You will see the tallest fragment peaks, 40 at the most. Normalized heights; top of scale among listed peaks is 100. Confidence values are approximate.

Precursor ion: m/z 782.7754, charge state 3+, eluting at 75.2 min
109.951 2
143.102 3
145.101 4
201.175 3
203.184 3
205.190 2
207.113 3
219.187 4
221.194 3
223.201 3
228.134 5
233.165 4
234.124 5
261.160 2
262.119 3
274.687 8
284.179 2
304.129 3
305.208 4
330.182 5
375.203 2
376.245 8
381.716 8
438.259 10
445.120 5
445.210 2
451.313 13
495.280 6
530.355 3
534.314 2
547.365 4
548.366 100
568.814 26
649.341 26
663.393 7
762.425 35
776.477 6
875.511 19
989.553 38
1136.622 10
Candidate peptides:
#1 [+304.2054]-GEGTLNLPWDQPALVK[+304.2054], probability 75%
#2 [+304.2054]-GEGTLLNPWDQPALVK[+304.2054], probability 15%
The peaks leave doubt about the order of one residue pair.
Assigned peaks for the first candidate: 989.553 = b7 | 762.425 = b5 | 649.341 = b4 | 451.313 = y1 | 305.208 = intact tag

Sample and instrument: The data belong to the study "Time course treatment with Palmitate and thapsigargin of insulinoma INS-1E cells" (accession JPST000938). Taxonomy: Rattus rattus. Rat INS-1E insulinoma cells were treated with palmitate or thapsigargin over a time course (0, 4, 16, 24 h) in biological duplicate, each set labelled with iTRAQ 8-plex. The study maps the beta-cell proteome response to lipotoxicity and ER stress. Experimental condition: material: INS-1E insulinoma cells; strain: INS-1E. Proteins were cut into peptides with trypsin. The measurements used LTQ Orbitrap Velos as the mass spectrometer and HCD for fragmentation.